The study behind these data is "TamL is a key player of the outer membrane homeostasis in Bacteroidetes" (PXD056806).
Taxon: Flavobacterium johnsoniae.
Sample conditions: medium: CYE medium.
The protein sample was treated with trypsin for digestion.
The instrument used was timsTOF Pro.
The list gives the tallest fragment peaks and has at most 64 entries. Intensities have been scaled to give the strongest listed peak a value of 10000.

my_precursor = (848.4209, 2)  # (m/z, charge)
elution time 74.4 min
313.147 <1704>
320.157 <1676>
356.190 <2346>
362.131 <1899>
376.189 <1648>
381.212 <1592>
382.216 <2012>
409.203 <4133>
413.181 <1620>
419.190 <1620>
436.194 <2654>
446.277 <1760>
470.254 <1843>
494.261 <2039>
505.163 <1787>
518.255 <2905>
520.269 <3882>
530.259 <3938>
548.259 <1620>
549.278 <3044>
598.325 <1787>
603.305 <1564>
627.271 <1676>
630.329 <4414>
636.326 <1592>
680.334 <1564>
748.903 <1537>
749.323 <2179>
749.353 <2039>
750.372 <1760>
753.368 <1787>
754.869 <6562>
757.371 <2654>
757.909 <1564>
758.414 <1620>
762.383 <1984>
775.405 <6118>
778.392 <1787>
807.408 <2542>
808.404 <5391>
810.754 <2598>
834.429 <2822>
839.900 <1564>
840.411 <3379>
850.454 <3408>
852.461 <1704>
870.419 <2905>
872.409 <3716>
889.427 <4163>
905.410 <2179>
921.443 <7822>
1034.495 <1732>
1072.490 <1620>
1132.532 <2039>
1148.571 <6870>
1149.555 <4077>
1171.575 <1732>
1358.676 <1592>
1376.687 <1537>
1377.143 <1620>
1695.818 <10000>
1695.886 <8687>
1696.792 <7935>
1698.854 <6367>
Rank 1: TAFDINLNGNNLFDK 0.99
Calculated monoisotopic mass: 1694.8264 Da
Precursor mass error: +0.5 ppm
Intensity explained: 29%
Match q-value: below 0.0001
From protein: Iron complex outermembrane recepter protein (SAMN05444388_101631, A0A1M5H058)
Position in protein: 692-706
Order not shown by the fragments: T1-A2, D4-I5, N6-L7, N11-L12, F13-K15
Annotation:
b3 320.157
int FDI 376.189
y3 409.203
b5-H2O 530.259
y5 636.326
y12-NH3++ 680.334
y6 750.372
y13-H2O++ 753.368
y13++ 762.383
b7 775.405
y7 807.408
parent-NH3++ 839.900
b8-NH3 872.409
b8 889.427
y8 921.443
y10 1148.571
y12-H2O 1358.676
y12 1376.687